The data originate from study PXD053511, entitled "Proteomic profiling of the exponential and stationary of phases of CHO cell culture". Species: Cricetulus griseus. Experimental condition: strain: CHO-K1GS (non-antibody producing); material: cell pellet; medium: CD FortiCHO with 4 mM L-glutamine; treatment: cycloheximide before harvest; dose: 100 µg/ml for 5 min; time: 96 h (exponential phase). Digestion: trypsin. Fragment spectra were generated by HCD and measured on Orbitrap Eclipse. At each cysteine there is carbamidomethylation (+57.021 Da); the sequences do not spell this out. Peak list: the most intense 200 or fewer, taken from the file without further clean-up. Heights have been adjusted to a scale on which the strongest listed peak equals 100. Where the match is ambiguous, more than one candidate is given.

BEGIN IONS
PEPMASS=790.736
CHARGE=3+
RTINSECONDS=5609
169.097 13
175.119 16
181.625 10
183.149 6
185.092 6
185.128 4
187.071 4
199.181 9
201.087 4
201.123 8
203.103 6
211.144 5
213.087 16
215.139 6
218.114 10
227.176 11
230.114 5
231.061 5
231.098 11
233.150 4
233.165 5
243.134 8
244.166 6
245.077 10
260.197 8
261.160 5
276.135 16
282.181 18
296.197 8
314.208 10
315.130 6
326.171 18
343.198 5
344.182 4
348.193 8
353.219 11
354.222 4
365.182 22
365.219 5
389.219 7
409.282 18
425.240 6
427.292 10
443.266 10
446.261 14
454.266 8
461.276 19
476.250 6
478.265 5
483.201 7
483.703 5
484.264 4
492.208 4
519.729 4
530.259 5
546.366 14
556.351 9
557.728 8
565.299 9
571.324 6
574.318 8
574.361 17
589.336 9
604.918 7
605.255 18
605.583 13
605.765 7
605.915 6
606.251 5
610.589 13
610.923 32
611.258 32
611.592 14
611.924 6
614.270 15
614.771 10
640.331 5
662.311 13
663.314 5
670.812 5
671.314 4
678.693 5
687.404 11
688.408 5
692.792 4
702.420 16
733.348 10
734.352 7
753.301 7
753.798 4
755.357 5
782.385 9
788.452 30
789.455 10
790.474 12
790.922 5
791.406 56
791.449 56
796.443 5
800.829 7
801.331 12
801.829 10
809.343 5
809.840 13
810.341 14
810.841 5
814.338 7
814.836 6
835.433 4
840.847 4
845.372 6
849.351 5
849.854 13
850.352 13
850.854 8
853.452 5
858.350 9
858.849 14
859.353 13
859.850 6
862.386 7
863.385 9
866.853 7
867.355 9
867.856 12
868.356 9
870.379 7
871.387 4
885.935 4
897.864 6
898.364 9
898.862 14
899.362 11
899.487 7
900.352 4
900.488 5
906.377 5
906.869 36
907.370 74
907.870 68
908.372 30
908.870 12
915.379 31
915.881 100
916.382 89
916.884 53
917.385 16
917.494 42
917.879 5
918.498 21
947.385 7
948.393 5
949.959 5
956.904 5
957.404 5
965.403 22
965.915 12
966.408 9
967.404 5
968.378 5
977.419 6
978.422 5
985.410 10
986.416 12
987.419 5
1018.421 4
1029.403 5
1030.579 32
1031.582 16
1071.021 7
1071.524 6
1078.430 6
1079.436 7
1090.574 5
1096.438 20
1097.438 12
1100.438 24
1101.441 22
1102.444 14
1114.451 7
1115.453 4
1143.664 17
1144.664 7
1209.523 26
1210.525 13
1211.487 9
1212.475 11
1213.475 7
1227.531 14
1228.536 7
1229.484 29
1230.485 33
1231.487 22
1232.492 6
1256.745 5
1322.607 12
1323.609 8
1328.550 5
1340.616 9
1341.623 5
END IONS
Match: EPTTDHTNSMLLLETLQGELK
Conf.: highly likely, 90%
Modified residues: none; Calculated monoisotopic mass: 2369.1784 Da; Share of listed intensity explained: 20%; Backbone bonds with an ion: 10 of 20; Observed mass: 2369.186 Da
Annotated peaks:
| m/z | ion |
|---|---|
| 260.197 | y2 |
| 446.261 | y4 |
| 574.318 | y5 |
| 687.404 | y6 |
| 788.452 | y7 |
| 917.494 | y8 |
| 1030.579 | y9 |
| 1143.664 | y10 |
| 1256.745 | y11 |
| 492.208 | b9^2 |
| 1114.451 | b10 |
| 557.728 | b10^2 |
| 1227.531 | b11 |
| 614.270 | b11^2 |
| 1340.616 | b12 |
| 670.812 | b12^2 |
| 899.487 | y8-H2O |
| 965.403 | b9-H2O |
| 483.201 | b9-H2O^2 |
| 1096.438 | b10-H2O |
| 1209.523 | b11-H2O |
| 1322.607 | b12-H2O |
| 315.130 | internal QGE |
| 326.171 | internal LET-H2O |
| 343.198 | internal TLQ |
| 344.182 | internal LET |
| 483.703 | b9-H2O^2 isotope |
| 614.771 | b11^2 isotope |
| 671.314 | b12^2 isotope |
| 688.408 | y6 isotope |
| 789.455 | y7 isotope |
| 900.488 | y8-H2O isotope |
| 918.498 | y8 isotope |
| 966.408 | b9-H2O isotope |
| 967.404 | b9-H2O 2nd isotope |
| 1031.582 | y9 isotope |
| 1097.438 | b10-H2O isotope |
| 1115.453 | b10 isotope |
| 1144.664 | y10 isotope |
| 1210.525 | b11-H2O isotope |
| 1228.536 | b11 isotope |
| 1323.609 | b12-H2O isotope |
| 1341.623 | b12 isotope |